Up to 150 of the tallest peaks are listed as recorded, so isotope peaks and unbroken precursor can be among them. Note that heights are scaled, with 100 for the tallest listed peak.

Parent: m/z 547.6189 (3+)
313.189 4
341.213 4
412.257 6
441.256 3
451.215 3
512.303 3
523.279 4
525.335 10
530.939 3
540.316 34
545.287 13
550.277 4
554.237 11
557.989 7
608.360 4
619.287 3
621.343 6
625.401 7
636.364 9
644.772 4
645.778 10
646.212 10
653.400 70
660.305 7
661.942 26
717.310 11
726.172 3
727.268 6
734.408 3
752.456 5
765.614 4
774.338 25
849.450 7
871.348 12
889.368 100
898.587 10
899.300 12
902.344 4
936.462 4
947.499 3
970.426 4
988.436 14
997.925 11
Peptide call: VQLAQLVDGGDWDPK
Certainty: high
Could also be: none in contention
PTMs: none | Precursor mass error: +8.7 ppm | Share of listed intensity explained: 63% | Cleavages seen: 8 of 14 | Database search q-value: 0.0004 | Precursor neutral mass: 1639.835 Da
What each peak is: int QLA 313.189, b3 341.213, b4 412.257, b5-17 523.279, b5 540.316, a6 625.401, b6-17 636.364, b6 653.400, y5 660.305, y6 717.310, b7 752.456, y7 774.338, y8-18 871.348, y8 889.368, y9-18 970.426, y9 988.436

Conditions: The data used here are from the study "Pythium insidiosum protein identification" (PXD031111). Species of origin: Pythium sp. PV So7. Cell-free culture filtrate from Sabouraud dextrose broth cultures (7 days), concentrated, separated by SDS-PAGE, gel lanes cut and in-gel trypsin digested; nano-LC C18 (45 min gradient), micrOTOF-Q II data-dependent MS/MS; Mascot search against the Pi-S genome. For digestion, trypsin was used. The instrument used was Bruker Daltonics micrOTOF series.